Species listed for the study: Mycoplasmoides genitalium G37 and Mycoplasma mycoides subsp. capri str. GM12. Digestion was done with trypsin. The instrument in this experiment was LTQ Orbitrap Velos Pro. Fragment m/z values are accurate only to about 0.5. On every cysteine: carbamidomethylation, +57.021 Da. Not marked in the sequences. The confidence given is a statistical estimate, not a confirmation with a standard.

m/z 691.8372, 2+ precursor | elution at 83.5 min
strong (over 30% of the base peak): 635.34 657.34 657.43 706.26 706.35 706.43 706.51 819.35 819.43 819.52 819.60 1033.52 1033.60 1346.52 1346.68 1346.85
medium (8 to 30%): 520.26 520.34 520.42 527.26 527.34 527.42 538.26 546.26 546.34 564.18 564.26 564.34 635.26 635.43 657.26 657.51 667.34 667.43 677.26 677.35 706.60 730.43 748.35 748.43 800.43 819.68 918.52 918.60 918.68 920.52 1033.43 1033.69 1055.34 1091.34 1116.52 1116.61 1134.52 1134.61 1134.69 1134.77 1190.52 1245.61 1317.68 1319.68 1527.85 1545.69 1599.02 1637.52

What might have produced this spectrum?
1) M[Oxidation]TTDVIADMLTR (confidence 99%)

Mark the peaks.
520.34,y4
546.26,b5-H2O
564.26,b5
635.34,y5
677.35,b6
706.43,y6
730.43,b7-H2O
748.35,b7
819.43,y7
918.60,y8
1033.60,y9
1116.52,y10-H2O
1134.61,y10
1190.52,b11-H2O

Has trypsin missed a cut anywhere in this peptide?
Zero.

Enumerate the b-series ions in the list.
b5, b6 and b7.

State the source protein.
Small ribosomal subunit protein uS8 (rpsH, Q6MSN9, Mycoplasma mycoides), residues 1 to 12.

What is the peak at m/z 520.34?
The peak at m/z 520.34 is assigned to y4, which represents the last 4 residues (MLTR), charge 1+.